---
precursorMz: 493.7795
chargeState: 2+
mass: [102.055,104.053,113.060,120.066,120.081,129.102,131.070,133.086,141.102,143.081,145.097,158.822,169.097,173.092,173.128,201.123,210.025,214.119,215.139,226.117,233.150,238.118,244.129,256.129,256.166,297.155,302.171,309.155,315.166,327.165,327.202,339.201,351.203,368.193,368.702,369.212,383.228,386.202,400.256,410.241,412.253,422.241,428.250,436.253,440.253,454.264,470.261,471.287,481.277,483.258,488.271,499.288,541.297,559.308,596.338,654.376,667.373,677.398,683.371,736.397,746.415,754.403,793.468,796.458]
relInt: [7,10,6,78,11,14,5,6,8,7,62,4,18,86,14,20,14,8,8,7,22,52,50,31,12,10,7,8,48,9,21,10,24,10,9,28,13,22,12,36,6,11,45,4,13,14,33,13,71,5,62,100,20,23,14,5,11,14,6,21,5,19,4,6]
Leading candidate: TAAALAPASLT
Certainty: 0.99
Modified residues: none
Molecular formula: C43H75N11O15
Error: +0.0 ppm
Cleavages seen: 9 of 10
From protein: Serine/arginine repetitive matrix protein 2 (SRRM2, Q9UQ35)
Location: 2357-2367
Taxon: Homo sapiens
Precursor neutral mass: 985.544 Da
Residues the ladder does not order: T1-A2
Peaks accounted for: y1-H2O at 102.055, y1 at 120.066, int AP-CO at 141.102, int AA at 143.081, a2 at 145.097, int AP at 169.097, b2 at 173.092, int SL-CO at 173.128, int SL at 201.123, int AAA at 214.119, y2-H2O at 215.139, b3-H2O at 226.117, y2 at 233.150, int PAS-H2O at 238.118, b3 at 244.129, int PAS at 256.129, int AAL at 256.166, b4-H2O at 297.155, y3-H2O at 302.171, b4 at 315.166, int APAS at 327.165, int AAAL at 327.202, int PASL at 369.212, a5 at 400.256, b5-H2O at 410.241, b5 at 428.250, y5-H2O at 470.261, b6-H2O at 481.277, y5 at 488.271, b6 at 499.288, y6-H2O at 541.297, y6 at 559.308, b7 at 596.338, y7-H2O at 654.376, b8 at 667.373, b9-H2O at 736.397, b9 at 754.403, y9-H2O at 796.458

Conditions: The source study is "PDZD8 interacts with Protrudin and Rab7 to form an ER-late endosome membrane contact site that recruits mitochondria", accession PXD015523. The sample originates from Homo sapiens. The sample: strain: HCT116; material: cells; treatment: DSP crosslinking; extract: immunoprecipitation, on-bead tryptic digest. Proteins were cut into peptides with trypsin. Mass spectrometer: Q Exactive Plus. These are deconvoluted peaks, so an ion of higher charge, the precursor included, can appear at its 1+ m/z.